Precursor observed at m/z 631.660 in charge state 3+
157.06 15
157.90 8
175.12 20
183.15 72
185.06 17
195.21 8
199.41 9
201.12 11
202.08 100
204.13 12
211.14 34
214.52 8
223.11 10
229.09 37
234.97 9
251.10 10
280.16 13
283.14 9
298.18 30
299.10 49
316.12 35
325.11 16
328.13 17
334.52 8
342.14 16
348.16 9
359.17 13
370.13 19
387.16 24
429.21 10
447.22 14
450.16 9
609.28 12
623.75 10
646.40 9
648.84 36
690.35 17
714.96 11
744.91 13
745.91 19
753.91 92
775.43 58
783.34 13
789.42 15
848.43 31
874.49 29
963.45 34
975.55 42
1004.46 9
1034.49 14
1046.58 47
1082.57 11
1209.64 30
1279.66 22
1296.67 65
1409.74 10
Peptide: SNNAPISYATVSLKENGK
Estimated confidence: very high, 99%
PTMs: none | Chemical formula: C81H133N23O29 | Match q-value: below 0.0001 | Order not fixed by the main ion series: S1-N2, P5-I6, S12-K14, E15-N16, G17-K18
Matched peaks:
157.06 15 unknown
157.90 8 unknown
175.12 20 unknown
183.15 72 PI-CO internal
185.06 17 b2-NH3
195.21 8 unknown
199.41 9 unknown
201.12 11 IS internal
202.08 100 b2
204.13 12 y2
211.14 34 PI internal
214.52 8 unknown
223.11 10 SY-CO internal
229.09 37 NN internal
234.97 9 unknown
251.10 10 SY internal
280.16 13 PIS-H2O internal
283.14 9 NAP internal
298.18 30 PIS internal
299.10 49 b3-NH3
316.12 35 b3
325.11 16 unknown
328.13 17 unknown
334.52 8 unknown
342.14 16 unknown
348.16 9 unknown
359.17 13 a4
370.13 19 b4-NH3
387.16 24 b4
429.21 10 y4-H2O
447.22 14 y4
450.16 9 unknown
609.28 12 unknown
623.75 10 unknown
646.40 9 unknown
648.84 36 y12^2
690.35 17 unknown
714.96 11 unknown
744.91 13 y14-H2O^2
745.91 19 unknown
753.91 92 y14^2
775.43 58 y7
783.34 13 unknown
789.42 15 y15^2
848.43 31 unknown
874.49 29 y8
963.45 34 unknown
975.55 42 y9
1004.46 9 unknown
1034.49 14 unknown
1046.58 47 y10
1082.57 11 unknown
1209.64 30 y11
1279.66 22 y12-NH3
1296.67 65 y12
1409.74 10 unknown

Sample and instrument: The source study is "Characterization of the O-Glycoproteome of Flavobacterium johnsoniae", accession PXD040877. Sample species: Flavobacterium johnsoniae UW101. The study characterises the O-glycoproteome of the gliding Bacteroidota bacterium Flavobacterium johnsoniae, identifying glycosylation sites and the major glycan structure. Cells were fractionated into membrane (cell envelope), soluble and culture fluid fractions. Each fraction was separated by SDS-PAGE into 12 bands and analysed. Digestion of the proteins employed trypsin. Acquisition instrument: Orbitrap Fusion Lumos.